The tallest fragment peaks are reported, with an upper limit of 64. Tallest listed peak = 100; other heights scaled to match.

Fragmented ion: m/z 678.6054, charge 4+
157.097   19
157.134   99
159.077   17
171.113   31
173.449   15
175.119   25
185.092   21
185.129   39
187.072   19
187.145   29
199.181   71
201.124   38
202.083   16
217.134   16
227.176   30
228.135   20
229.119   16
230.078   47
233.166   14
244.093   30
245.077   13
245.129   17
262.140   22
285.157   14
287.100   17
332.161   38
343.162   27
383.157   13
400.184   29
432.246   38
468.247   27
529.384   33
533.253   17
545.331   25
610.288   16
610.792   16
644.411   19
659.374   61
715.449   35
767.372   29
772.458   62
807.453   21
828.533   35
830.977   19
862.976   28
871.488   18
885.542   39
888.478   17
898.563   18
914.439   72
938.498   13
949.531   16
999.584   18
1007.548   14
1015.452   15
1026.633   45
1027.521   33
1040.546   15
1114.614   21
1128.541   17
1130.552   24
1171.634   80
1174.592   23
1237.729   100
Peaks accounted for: 175.119 = y(1) +R, 529.384 = y(4) +LLK, 644.411 = y(5) +D, 715.449 = y(6) +A, 828.533 = y(7) +L, 1026.633 = y(9) +PT, 1237.729 = y(11) +PN, 807.453 = y(14)++ +TM[+15.9949]K, 871.488 = y(15)++ +Q, 949.531 = y(17)++ +GV, 171.113 = b(2) +GL, 285.157 = b(3) +N, 400.184 = b(4) +D, 862.976 = y(15)-NH3++, 383.157 = b(4)-NH3, 610.288 = b(6)-H2O, 244.093 = internal-ADG, 343.162 = internal-LND
Possible sequences:
1. GLNDLDADGVQTM[+15.9949]KPNPTLADLLKR	0.99
Chemical formula: C115H195N33O40S; Calculated monoisotopic mass: 2710.3960 Da; Share of listed intensity explained: 28%; Bonds covered: 13 of 24; From protein: Fructose-bisphosphate aldolase class 1 (fda, Q8RGH3)

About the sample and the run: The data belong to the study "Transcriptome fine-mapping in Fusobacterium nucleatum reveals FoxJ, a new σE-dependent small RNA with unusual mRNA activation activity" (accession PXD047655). Sample origin: Fusobacterium nucleatum subsp. nucleatum ATCC 23726. Sample conditions: strain: ATCC 23726; material: cells; genome: NZ_CP028109.1. The digesting enzyme was trypsin. MS instrument: Orbitrap Fusion | fragmentation: HCD.